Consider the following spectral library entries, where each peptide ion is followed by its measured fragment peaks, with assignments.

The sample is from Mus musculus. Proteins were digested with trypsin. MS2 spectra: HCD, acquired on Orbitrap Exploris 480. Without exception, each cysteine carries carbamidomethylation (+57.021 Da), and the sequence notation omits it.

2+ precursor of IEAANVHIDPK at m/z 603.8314
[110.071, 2] "imm H"
[120.081, 3]
[129.102, 14] "y1-H2O"
[130.086, 3] "y1-NH3"
[147.113, 12] "y1"
[175.119, 3]
[185.092, 2] "internal-DP-CO"
[185.165, 10]
[197.129, 3]
[213.087, 4] "internal-DP"
[213.161, 2]
[214.156, 2]
[215.139, 27] "a2"
[226.155, 9] "y2-H2O"
[243.134, 25] "b2"
[244.166, 100] "y2"
[257.124, 2] "internal-AAN"
[314.172, 9] "b3"
[359.191, 4] "y3"
[366.178, 13] "internal-HID"
[376.196, 3]
[411.249, 4]
[465.247, 4] "internal-VHID"
[482.767, 3] "y9++"
[493.250, 4]
[499.251, 2] "b5"
[508.289, 3]
[517.288, 2]
[547.287, 2] "y10++"
[579.290, 5]
[594.782, 3]
[598.320, 3] "b6"
[606.341, 5]
[609.334, 9] "y5"
[623.313, 3]
[650.328, 5]
[651.312, 2]
[707.381, 2] "a7"
[708.405, 4] "y6"
[721.363, 22]
[735.378, 10] "b7"
[751.382, 8]
[778.371, 2]
[821.486, 4]
[822.450, 10] "y7"
[832.393, 4]
[837.369, 2]
[848.467, 5] "b8"
[849.456, 2]
[850.407, 13]
[862.399, 3]
[879.440, 3]
[893.484, 8] "y8"
[925.426, 2]
[926.434, 2]
[946.472, 4] "b9-NH3"
[963.490, 45] "b9"
[964.511, 48]
[966.509, 2]
[976.454, 2]
[977.448, 3]
[994.456, 14]
[1093.566, 11] "y10"
[1094.550, 5]
Confidence: 99%

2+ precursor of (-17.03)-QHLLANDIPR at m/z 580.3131
[110.071, 6] "imm H"
[120.081, 7]
[129.102, 17]
[130.086, 6]
[131.118, 48]
[136.076, 6]
[147.113, 15]
[157.060, 5]
[173.128, 14]
[174.087, 13]
[175.119, 5] "y1"
[201.123, 6]
[202.082, 8]
[216.098, 9]
[221.103, 7] "a2"
[225.124, 22]
[226.120, 9]
[242.150, 47]
[244.130, 9]
[249.099, 35] "b2"
[258.145, 10]
[272.171, 7] "y2"
[276.155, 8]
[288.204, 9]
[327.130, 5]
[329.181, 15]
[362.182, 26] "b3"
[385.256, 6] "y3"
[389.238, 6]
[435.204, 6]
[447.270, 5] "a4"
[472.272, 14]
[475.266, 7] "b4"
[476.272, 27]
[479.774, 18]
[500.284, 6] "y4"
[511.293, 9]
[514.294, 16]
[548.292, 7]
[571.332, 8]
[587.317, 5]
[589.357, 18]
[614.324, 10] "y5"
[661.368, 10]
[685.363, 28] "y6"
[688.365, 13]
[689.364, 16]
[702.441, 17]
[774.460, 7]
[791.379, 7]
[798.447, 27] "y7"
[801.448, 10]
[802.451, 21]
[813.477, 5]
[830.497, 12]
[861.484, 10]
[911.535, 11] "y8"
[917.531, 100]
[943.538, 9]
[958.537, 17]
[961.480, 12]
[1028.561, 14]
[1045.585, 7]
[1046.602, 6]
Confidence: 99%

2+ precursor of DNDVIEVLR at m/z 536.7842
[110.071, 7]
[120.081, 13]
[129.102, 9]
[131.118, 3]
[133.043, 4]
[136.076, 9]
[147.076, 3]
[147.113, 6]
[157.134, 28]
[159.092, 5]
[173.129, 4]
[175.119, 16] "y1"
[183.149, 4]
[185.056, 9]
[185.129, 12]
[187.108, 10] "internal-DV-CO"
[195.041, 4]
[201.123, 4] "internal-EV-CO"
[202.083, 7] "a2"
[211.145, 3]
[212.067, 6] "b2-H2O"
[213.050, 8] "b2-NH3"
[215.103, 6] "internal-DV"
[229.119, 4] "internal-EV"
[230.077, 20] "b2"
[235.145, 3]
[267.111, 3]
[273.120, 3]
[288.203, 6] "y2"
[300.156, 5]
[310.068, 6]
[328.078, 12] "b3-NH3"
[335.172, 4]
[338.146, 10]
[345.104, 45] "b3"
[381.143, 9]
[387.272, 10] "y3"
[399.152, 19]
[406.210, 5]
[416.179, 5] "a4"
[427.146, 6] "b4-NH3"
[444.173, 7] "b4"
[451.231, 6]
[479.751, 5]
[498.586, 5]
[498.919, 5]
[516.314, 42] "y4"
[575.759, 7]
[616.364, 5]
[629.398, 100] "y5"
[647.263, 5]
[655.777, 10]
[661.367, 11]
[666.356, 4]
[711.358, 4]
[712.317, 7]
[728.469, 28] "y6"
[757.367, 4]
[776.396, 12]
[796.429, 4]
[843.494, 32] "y7"
[858.494, 5]
[889.479, 16]
[1019.468, 7]
Confidence: 99%

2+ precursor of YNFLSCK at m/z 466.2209
[110.071, 10]
[113.071, 10]
[120.081, 12] "imm F"
[129.102, 15] "y1-H2O"
[130.086, 11] "y1-NH3"
[131.082, 18]
[136.076, 88] "imm Y"
[141.066, 7]
[143.118, 5]
[147.113, 23] "y1"
[157.134, 55]
[159.077, 19]
[173.129, 33]
[175.119, 14]
[183.113, 6]
[185.129, 44]
[185.164, 16]
[187.144, 13]
[201.123, 14]
[212.140, 7]
[213.161, 6]
[221.129, 6]
[233.092, 17]
[240.134, 52]
[246.155, 5]
[250.120, 7] "a2"
[258.146, 16]
[261.087, 8] "b2-NH3"
[268.165, 8]
[276.155, 9]
[278.113, 17] "b2"
[286.177, 10]
[307.143, 10] "y2"
[377.204, 22]
[380.161, 6]
[394.175, 30] "y3"
[400.215, 10]
[432.234, 10]
[435.238, 5]
[456.757, 8]
[457.265, 7]
[472.285, 10]
[490.287, 20]
[507.258, 15] "y4"
[529.248, 5]
[543.312, 6]
[546.279, 61]
[559.321, 7]
[560.324, 13]
[561.324, 71]
[645.347, 30]
[654.327, 33] "y5"
[672.406, 13]
[673.407, 22]
[674.409, 86]
[743.446, 6]
[746.394, 100]
[751.346, 11] "y6-NH3"
[768.368, 19] "y6"
[773.478, 30]
[799.420, 11]
[800.433, 6]
[817.433, 45]
[842.512, 5]
Confidence: 99%